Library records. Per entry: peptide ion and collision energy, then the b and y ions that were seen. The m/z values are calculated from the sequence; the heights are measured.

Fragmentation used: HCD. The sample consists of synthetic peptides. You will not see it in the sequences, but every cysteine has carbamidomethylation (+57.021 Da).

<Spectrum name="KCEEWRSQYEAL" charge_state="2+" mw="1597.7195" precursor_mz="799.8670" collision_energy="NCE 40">
<peakList>
  <ion x="132.102" relInt="100" annotation="y1"/>
  <ion x="203.139" relInt="52" annotation="y2"/>
  <ion x="289.133" relInt="56" annotation="b2"/>
  <ion x="418.175" relInt="16" annotation="b3"/>
  <ion x="488.719" relInt="16" annotation="b7++"/>
  <ion x="547.218" relInt="16" annotation="b4"/>
  <ion x="552.748" relInt="40" annotation="b8++"/>
  <ion x="634.280" relInt="16" annotation="b9++"/>
  <ion x="698.801" relInt="16" annotation="b10++"/>
  <ion x="733.297" relInt="16" annotation="b5"/>
  <ion x="734.320" relInt="8" annotation="b11++"/>
  <ion x="866.437" relInt="24" annotation="y7"/>
  <ion x="889.398" relInt="16" annotation="b6"/>
  <ion x="1052.516" relInt="88" annotation="y8"/>
  <ion x="1104.489" relInt="32" annotation="b8"/>
  <ion x="1181.559" relInt="36" annotation="y9"/>
  <ion x="1267.552" relInt="8" annotation="b9"/>
  <ion x="1310.601" relInt="48" annotation="y10"/>
  <ion x="1396.595" relInt="8" annotation="b10"/>
  <ion x="1470.632" relInt="44" annotation="y11"/>
</peakList>
</Spectrum>

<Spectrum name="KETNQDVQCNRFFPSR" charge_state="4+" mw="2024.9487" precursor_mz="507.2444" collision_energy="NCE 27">
<peakList>
  <ion x="175.119" relInt="6" annotation="y1"/>
  <ion x="180.106" relInt="2" annotation="y3++"/>
  <ion x="237.121" relInt="2" annotation="b4++"/>
  <ion x="258.145" relInt="2" annotation="b2"/>
  <ion x="301.151" relInt="4" annotation="b5++"/>
  <ion x="358.664" relInt="10" annotation="b6++"/>
  <ion x="359.204" relInt="15" annotation="y3"/>
  <ion x="404.529" relInt="2" annotation="y9+++"/>
  <ion x="408.198" relInt="1" annotation="b7++"/>
  <ion x="462.246" relInt="5" annotation="y7++"/>
  <ion x="473.235" relInt="7" annotation="b4"/>
  <ion x="506.272" relInt="2" annotation="y4"/>
  <ion x="542.261" relInt="36" annotation="y8++"/>
  <ion x="601.294" relInt="5" annotation="b5"/>
  <ion x="606.291" relInt="100" annotation="y9++"/>
  <ion x="653.341" relInt="2" annotation="y5"/>
  <ion x="655.825" relInt="35" annotation="y10++"/>
  <ion x="687.315" relInt="2" annotation="b11++"/>
  <ion x="713.338" relInt="23" annotation="y11++"/>
  <ion x="716.321" relInt="26" annotation="b6"/>
  <ion x="760.849" relInt="2" annotation="b12++"/>
  <ion x="815.389" relInt="3" annotation="b7"/>
</peakList>
</Spectrum>

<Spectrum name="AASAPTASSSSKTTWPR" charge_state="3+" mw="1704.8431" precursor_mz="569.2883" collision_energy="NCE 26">
<peakList>
  <ion x="143.081" relInt="11" annotation="b2"/>
  <ion x="230.114" relInt="7" annotation="b3"/>
  <ion x="272.172" relInt="2" annotation="y2"/>
  <ion x="301.151" relInt="3" annotation="b4"/>
  <ion x="568.788" relInt="7" annotation="y10++"/>
  <ion x="604.307" relInt="5" annotation="y11++"/>
  <ion x="654.831" relInt="7" annotation="y12++"/>
  <ion x="660.346" relInt="3" annotation="y5"/>
  <ion x="703.357" relInt="100" annotation="y13++"/>
  <ion x="738.876" relInt="13" annotation="y14++"/>
  <ion x="782.392" relInt="52" annotation="y15++"/>
  <ion x="817.910" relInt="3" annotation="y16++"/>
  <ion x="962.505" relInt="1" annotation="y8"/>
  <ion x="1049.537" relInt="1" annotation="y9"/>
  <ion x="1136.569" relInt="2" annotation="y10"/>
</peakList>
</Spectrum>

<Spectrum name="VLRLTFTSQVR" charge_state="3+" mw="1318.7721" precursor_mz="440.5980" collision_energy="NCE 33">
<peakList>
  <ion x="175.119" relInt="21" annotation="y1"/>
  <ion x="185.134" relInt="1" annotation="b3++"/>
  <ion x="213.160" relInt="3" annotation="b2"/>
  <ion x="245.143" relInt="2" annotation="y4++"/>
  <ion x="274.187" relInt="18" annotation="y2"/>
  <ion x="292.200" relInt="3" annotation="b5++"/>
  <ion x="295.666" relInt="3" annotation="y5++"/>
  <ion x="369.261" relInt="14" annotation="b3"/>
  <ion x="402.246" relInt="29" annotation="y3"/>
  <ion x="482.345" relInt="7" annotation="b4"/>
  <ion x="489.278" relInt="100" annotation="y4"/>
  <ion x="554.317" relInt="26" annotation="y9++"/>
  <ion x="583.393" relInt="45" annotation="b5"/>
  <ion x="590.326" relInt="71" annotation="y5"/>
  <ion x="610.859" relInt="43" annotation="y10++"/>
  <ion x="730.461" relInt="24" annotation="b6"/>
  <ion x="737.394" relInt="12" annotation="y6"/>
  <ion x="831.509" relInt="2" annotation="b7"/>
  <ion x="838.442" relInt="2" annotation="y7"/>
  <ion x="951.526" relInt="2" annotation="y8"/>
</peakList>
</Spectrum>

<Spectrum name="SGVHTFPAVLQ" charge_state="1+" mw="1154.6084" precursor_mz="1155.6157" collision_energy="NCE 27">
<peakList>
  <ion x="260.160" relInt="2" annotation="y2"/>
  <ion x="359.229" relInt="2" annotation="y3"/>
  <ion x="381.188" relInt="17" annotation="b4"/>
  <ion x="482.236" relInt="35" annotation="b5"/>
  <ion x="527.319" relInt="49" annotation="y5"/>
  <ion x="629.304" relInt="100" annotation="b6"/>
  <ion x="674.387" relInt="27" annotation="y6"/>
  <ion x="726.357" relInt="5" annotation="b7"/>
  <ion x="775.435" relInt="6" annotation="y7"/>
  <ion x="797.394" relInt="23" annotation="b8"/>
  <ion x="896.462" relInt="71" annotation="b9"/>
  <ion x="912.494" relInt="18" annotation="y8"/>
  <ion x="1009.547" relInt="68" annotation="b10"/>
  <ion x="1011.562" relInt="2" annotation="y9"/>
</peakList>
</Spectrum>

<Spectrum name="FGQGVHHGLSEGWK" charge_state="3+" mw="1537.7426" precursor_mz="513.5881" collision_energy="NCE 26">
<peakList>
  <ion x="147.113" relInt="4" annotation="y1"/>
  <ion x="205.097" relInt="16" annotation="b2"/>
  <ion x="333.156" relInt="5" annotation="b3"/>
  <ion x="382.185" relInt="3" annotation="b7++"/>
  <ion x="390.214" relInt="4" annotation="y3"/>
  <ion x="410.696" relInt="1" annotation="b8++"/>
  <ion x="457.230" relInt="9" annotation="y8++"/>
  <ion x="467.238" relInt="3" annotation="b9++"/>
  <ion x="525.759" relInt="14" annotation="y9++"/>
  <ion x="575.294" relInt="4" annotation="y10++"/>
  <ion x="603.804" relInt="48" annotation="y11++"/>
  <ion x="606.288" relInt="5" annotation="y5"/>
  <ion x="626.305" relInt="2" annotation="b6"/>
  <ion x="667.834" relInt="19" annotation="y12++"/>
  <ion x="696.344" relInt="100" annotation="y13++"/>
  <ion x="719.372" relInt="2" annotation="y6"/>
  <ion x="776.394" relInt="10" annotation="y7"/>
  <ion x="913.453" relInt="6" annotation="y8"/>
  <ion x="1050.512" relInt="2" annotation="y9"/>
</peakList>
</Spectrum>

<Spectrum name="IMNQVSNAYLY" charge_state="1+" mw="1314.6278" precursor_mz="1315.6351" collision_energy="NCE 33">
<peakList>
  <ion x="245.132" relInt="33" annotation="b2"/>
  <ion x="295.165" relInt="6" annotation="y2"/>
  <ion x="359.175" relInt="36" annotation="b3"/>
  <ion x="487.233" relInt="100" annotation="b4"/>
  <ion x="586.302" relInt="59" annotation="b5"/>
  <ion x="673.334" relInt="9" annotation="b6"/>
  <ion x="787.377" relInt="11" annotation="b7"/>
  <ion x="858.414" relInt="91" annotation="b8"/>
  <ion x="1021.477" relInt="16" annotation="b9"/>
</peakList>
</Spectrum>